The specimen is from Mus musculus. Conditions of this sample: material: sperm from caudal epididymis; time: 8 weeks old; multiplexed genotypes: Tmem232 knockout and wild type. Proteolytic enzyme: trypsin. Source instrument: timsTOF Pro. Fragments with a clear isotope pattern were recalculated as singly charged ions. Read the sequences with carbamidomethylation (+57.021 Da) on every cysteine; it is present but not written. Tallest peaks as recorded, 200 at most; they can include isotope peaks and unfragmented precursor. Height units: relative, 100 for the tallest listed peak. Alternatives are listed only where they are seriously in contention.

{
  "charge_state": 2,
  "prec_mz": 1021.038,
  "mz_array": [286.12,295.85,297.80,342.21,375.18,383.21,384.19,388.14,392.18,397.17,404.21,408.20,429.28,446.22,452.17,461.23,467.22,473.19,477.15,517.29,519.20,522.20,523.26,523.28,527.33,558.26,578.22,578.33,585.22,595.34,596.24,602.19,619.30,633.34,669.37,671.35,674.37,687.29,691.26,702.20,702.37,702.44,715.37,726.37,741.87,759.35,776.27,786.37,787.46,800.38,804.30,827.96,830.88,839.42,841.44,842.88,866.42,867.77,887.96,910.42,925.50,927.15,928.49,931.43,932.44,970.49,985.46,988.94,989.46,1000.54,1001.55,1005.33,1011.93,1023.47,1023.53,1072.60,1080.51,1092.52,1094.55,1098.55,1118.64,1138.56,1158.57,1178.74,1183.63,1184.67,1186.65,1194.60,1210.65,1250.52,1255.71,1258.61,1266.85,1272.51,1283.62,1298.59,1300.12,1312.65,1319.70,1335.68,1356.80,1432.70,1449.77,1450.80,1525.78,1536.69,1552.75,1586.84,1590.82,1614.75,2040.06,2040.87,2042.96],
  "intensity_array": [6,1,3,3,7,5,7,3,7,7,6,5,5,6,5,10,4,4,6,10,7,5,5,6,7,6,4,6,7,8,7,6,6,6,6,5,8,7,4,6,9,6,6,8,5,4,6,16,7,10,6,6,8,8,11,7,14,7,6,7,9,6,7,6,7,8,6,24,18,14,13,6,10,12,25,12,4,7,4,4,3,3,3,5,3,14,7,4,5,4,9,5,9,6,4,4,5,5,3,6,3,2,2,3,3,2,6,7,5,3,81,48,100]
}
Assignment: EAVSGQDVALAGLQGQLEQK, 0.90
Mods: none
Formula: C86H145N25O32
Monoisotopic mass: 2040.0487 Da
Share of listed intensity explained: 13%
Backbone bonds with an ion: 10 of 19
Protein: Golgin subfamily A member 4 (Golga4, Q91VW5)
Residues whose order the peaks leave open: E1-S4, G5-D7, L13-Q14, G15-Q16, E18-K20
Fragment matches:
404.21 y3+
517.29 y4+
669.37 y13-NH3++
687.29 b7+
702.37 y6+
786.37 b8+
827.96 y16++
925.50 y8-H2O+
970.49 b10+
1000.54 y9+
1098.55 b12+
1184.67 y11+
1194.60 b13-NH3+
1255.71 y12+